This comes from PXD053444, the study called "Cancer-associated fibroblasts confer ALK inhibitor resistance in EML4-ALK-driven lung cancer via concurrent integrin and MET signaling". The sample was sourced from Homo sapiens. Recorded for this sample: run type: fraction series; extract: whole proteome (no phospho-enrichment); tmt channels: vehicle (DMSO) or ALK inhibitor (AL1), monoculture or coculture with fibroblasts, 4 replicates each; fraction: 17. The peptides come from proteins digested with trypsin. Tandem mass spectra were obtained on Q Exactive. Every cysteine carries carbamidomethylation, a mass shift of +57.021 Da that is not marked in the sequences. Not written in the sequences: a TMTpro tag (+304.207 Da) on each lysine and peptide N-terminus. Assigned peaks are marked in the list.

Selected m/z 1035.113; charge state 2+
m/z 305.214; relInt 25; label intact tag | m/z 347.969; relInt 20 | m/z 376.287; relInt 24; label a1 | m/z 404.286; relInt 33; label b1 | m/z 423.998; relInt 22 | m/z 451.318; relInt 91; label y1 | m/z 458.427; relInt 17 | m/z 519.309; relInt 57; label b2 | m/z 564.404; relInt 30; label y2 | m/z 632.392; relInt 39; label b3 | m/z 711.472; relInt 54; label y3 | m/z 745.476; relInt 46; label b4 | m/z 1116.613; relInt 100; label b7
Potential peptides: {"VDLLNQEIEFLK": "very strong"}
Explained intensity: 89%
From protein: Keratin, type II cytoskeletal 2 epidermal (KRT2, P35908)
Neutral mass: 2068.211 Da